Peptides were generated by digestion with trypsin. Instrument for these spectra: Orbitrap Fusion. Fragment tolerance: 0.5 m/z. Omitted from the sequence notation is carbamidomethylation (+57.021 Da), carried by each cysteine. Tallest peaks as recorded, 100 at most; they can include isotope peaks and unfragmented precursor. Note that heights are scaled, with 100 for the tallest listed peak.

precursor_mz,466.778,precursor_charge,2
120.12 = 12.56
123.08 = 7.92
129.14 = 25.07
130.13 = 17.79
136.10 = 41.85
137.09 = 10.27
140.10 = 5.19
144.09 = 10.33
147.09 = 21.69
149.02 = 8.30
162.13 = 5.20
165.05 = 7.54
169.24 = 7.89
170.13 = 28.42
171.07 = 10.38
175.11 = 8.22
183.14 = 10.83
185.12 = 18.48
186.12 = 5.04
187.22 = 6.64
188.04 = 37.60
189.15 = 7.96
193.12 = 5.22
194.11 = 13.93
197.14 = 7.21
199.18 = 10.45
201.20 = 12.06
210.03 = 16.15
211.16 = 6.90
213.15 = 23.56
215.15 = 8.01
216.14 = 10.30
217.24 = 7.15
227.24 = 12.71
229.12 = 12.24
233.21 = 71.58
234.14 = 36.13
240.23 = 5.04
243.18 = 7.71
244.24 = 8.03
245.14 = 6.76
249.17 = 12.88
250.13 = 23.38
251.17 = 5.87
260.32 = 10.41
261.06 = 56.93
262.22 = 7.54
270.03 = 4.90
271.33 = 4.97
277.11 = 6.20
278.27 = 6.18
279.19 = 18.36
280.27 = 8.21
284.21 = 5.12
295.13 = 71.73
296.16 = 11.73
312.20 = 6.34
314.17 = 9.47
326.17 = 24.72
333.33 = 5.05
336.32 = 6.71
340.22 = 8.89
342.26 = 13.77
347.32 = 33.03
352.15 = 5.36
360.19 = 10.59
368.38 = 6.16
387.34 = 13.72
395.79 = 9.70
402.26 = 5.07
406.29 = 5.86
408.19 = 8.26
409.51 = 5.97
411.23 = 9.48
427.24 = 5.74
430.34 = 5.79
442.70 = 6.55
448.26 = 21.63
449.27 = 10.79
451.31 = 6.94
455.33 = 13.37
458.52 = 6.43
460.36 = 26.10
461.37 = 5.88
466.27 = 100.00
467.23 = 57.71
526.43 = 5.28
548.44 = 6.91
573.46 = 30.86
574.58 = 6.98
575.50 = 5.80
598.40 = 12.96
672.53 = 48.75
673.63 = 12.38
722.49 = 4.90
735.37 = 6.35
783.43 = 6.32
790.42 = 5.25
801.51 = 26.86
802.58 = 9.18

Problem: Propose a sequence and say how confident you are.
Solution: MEVILLSK, probability 99%

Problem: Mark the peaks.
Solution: 129.14: y1-H2O | 147.09: y1 | 216.14: y2-H2O | 233.21: a2 | 243.18: b2-H2O | 261.06: b2 | 342.26: b3-H2O | 347.32: y3 | 360.19: b3 | 460.36: y4 | 461.37: y4 isotope | 573.46: y5 | 574.58: y5 isotope | 672.53: y6 | 673.63: y6 isotope | 801.51: y7 | 802.58: y7 isotope

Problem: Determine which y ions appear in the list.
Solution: y1, y3, y4, y5, y6 and y7.

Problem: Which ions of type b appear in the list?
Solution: b2 and b3.

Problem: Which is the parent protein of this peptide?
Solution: Large ribosomal subunit protein bL9 (rplI, P57625), residues 1 to 8.